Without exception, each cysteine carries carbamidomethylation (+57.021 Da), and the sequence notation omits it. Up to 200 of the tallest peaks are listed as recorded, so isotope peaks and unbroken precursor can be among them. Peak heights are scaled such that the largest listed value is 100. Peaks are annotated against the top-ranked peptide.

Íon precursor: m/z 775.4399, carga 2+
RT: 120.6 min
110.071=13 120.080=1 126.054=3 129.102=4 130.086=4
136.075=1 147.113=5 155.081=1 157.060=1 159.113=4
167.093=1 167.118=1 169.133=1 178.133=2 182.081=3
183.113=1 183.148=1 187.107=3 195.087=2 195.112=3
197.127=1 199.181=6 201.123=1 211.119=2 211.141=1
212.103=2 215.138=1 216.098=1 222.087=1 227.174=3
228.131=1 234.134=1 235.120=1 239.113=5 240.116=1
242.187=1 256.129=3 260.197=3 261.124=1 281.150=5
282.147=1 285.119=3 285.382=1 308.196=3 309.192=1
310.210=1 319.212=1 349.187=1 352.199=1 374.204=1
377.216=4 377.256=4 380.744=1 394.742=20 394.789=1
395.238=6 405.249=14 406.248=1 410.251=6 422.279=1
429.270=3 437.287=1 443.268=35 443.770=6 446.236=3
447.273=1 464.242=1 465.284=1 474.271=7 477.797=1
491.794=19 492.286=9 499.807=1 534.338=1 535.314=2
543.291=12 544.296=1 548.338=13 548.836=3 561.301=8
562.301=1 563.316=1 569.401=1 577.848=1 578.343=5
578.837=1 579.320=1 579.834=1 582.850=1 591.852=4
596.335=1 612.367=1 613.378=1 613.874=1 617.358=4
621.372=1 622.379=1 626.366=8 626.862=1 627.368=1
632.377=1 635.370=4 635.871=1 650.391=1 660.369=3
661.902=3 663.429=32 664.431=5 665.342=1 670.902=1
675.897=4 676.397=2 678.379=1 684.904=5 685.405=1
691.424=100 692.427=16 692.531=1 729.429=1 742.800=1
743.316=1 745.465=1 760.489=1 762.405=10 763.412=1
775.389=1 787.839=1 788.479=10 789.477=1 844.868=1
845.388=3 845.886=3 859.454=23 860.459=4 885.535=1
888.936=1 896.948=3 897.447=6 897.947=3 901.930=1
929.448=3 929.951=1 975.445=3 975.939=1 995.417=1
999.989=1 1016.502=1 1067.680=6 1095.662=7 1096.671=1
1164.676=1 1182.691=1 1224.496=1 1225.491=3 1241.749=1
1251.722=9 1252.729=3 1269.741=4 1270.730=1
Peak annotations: 136.075 is imm Y; 155.081 is b2; 159.113 is int. SV-CO; 167.118 is int. PP-CO; 169.133 is int. PV-CO; 182.081 is y1; 183.113 is int. LS-H2O; 187.107 is int. SV; 195.112 is int. PP; 197.127 is int. PV; 201.123 is int. LS; 281.150 is y2; 308.196 is int. IPP; 394.742 is b8 2+; 405.249 is int. IPPP; 406.248 is int. IPPP 13C; 410.251 is b4; 443.268 is b9 2+; 443.770 is b9 2+ 13C; 491.794 is b10 2+; 492.286 is int. PPPLS; 548.338 is b11 2+; 548.836 is b11 2+ 13C; 578.343 is b6; 582.850 is b12-H2O 2+; 591.852 is b12 2+; 626.366 is b13-H2O 2+; 626.862 is b13-H2O 2+ 13C; 627.368 is b13-H2O 2+ 13C2; 635.370 is b13 2+; 635.871 is b13 2+ 13C; 663.429 is a7; 664.431 is a7 13C; 665.342 is y6; 675.897 is b14-H2O 2+; 676.397 is b14-H2O 2+ 13C; 684.904 is b14 2+; 685.405 is b14 2+ 13C; 691.424 is b7; 692.427 is b7 13C; 760.489 is a8; 762.405 is y7; 763.412 is y7 13C; 788.479 is b8; 789.477 is b8 13C; 859.454 is y8; 860.459 is y8 13C; 885.535 is b9; 1067.680 is a11; 1095.662 is b11; 1096.671 is b11 13C; 1164.676 is b12-H2O; 1182.691 is b12; 1251.722 is b13-H2O; 1252.729 is b13-H2O 13C; 1269.741 is b13
What it could be:
1. GPVRPAIPPPLSSVY, very high
Calculated mass: 1548.8664 Da
Cleavages seen: 11 of 14
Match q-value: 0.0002
Protein: Serine/threonine-protein kinase Nek8 (Nek8, Q91ZR4)
Protein positions: 307-321
Protein's organism: Mus musculus
Termini: one end was not made by the enzyme
Stretches of unproven order: G1-P2, V3-R4, P5-A6

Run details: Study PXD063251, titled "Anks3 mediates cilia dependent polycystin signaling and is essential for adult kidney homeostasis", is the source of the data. The material is from Mus musculus. Anti-Anks3 immunoprecipitation with Protein G magnetic beads; SDS-PAGE, 75 kDa band excised, in-gel reduction, alkylation and trypsin digestion; nanoACQUITY C18 nanoLC, Orbitrap HCD MS/MS, label-free quantitation, triplicate injections. Recorded for this sample: strain: Pkd1 flox/flox; Pax8rtTA; TetOCre; material: primary kidney cell culture; extract: anti-Anks3 immunoprecipitate, 75 kDa gel band. Proteins were digested with trypsin. Mass spectrometer used: Q Exactive Plus.